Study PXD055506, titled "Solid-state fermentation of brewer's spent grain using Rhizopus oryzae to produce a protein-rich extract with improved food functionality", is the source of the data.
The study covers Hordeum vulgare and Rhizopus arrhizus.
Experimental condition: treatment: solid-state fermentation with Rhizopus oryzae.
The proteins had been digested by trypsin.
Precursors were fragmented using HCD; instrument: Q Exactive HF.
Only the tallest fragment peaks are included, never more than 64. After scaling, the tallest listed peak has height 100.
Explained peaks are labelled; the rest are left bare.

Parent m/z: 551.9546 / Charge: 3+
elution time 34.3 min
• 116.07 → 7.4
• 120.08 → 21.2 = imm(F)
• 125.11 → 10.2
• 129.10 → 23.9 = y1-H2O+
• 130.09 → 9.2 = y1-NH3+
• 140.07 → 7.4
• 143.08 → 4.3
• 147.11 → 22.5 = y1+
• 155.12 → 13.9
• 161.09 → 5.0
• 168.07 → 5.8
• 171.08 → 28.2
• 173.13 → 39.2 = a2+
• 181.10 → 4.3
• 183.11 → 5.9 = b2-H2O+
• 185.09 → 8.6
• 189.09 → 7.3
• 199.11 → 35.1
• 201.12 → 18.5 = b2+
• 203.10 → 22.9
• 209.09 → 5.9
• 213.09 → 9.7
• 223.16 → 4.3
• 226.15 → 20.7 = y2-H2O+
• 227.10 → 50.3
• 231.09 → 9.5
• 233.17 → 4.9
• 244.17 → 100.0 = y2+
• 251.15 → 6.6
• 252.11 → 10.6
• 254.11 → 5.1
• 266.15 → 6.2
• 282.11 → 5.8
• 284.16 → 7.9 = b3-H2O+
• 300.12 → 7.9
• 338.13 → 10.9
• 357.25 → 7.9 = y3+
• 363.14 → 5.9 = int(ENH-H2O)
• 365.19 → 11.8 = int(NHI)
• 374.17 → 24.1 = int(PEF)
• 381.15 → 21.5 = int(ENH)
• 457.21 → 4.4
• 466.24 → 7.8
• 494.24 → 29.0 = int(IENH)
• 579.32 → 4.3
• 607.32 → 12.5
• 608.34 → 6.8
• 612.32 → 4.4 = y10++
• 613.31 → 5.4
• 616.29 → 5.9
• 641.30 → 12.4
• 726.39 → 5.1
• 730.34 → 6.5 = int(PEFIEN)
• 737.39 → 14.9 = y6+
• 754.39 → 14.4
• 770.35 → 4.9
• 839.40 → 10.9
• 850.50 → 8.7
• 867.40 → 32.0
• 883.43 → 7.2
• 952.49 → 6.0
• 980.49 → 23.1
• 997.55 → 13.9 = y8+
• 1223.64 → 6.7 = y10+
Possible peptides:
- LSTEPEFIENHIPK | near certain, 99%
Modified residues: none; Chemical formula: C75H116N18O24; Error: +0.6 ppm; Bonds covered: 7 of 13; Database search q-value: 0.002; Stretches of unproven order: L1-S2, T3-E4, P5-E6, F7-I8, E9-H11